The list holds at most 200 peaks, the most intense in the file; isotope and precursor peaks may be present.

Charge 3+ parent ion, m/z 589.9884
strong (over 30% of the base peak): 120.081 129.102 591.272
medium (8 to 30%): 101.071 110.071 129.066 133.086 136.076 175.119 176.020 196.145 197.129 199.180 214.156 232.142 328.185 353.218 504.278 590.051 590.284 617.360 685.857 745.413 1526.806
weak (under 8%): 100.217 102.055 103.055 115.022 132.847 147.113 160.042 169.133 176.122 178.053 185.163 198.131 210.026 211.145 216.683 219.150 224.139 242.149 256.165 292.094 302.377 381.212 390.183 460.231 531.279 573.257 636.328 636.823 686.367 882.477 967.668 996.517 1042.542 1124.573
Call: QIGVVFQNHQLLTDR
Match confidence: confident
Alternatives: none
PTMs: none
Calculated monoisotopic mass: 1766.9428 Da
Precursor error: +0.3 ppm
Matched intensity: 34%
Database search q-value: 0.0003
Neutral mass: 1766.943 Da
Stretches of unproven order: Q1-I2, G3-V4, L12-D14
Matched peaks: y1 (175.12), y4 (504.28), y5 (617.36), y6 (745.41), y7 (882.48), y8 (996.52), y9 (1124.57), y10^2 (636.33), y11^2 (685.86), y13 (1526.81), b2 (242.15), b2-H2O (224.14), b4-NH3 (381.21), a1 (101.07), a2 (214.16), internal GVV (256.17), imm(H) (110.07), imm(F) (120.08), y1 isotope (176.12)

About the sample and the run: Proteins were digested with trypsin. Mass spectrometer: Orbitrap Fusion. Note that fragments of known charge are reported as if singly charged.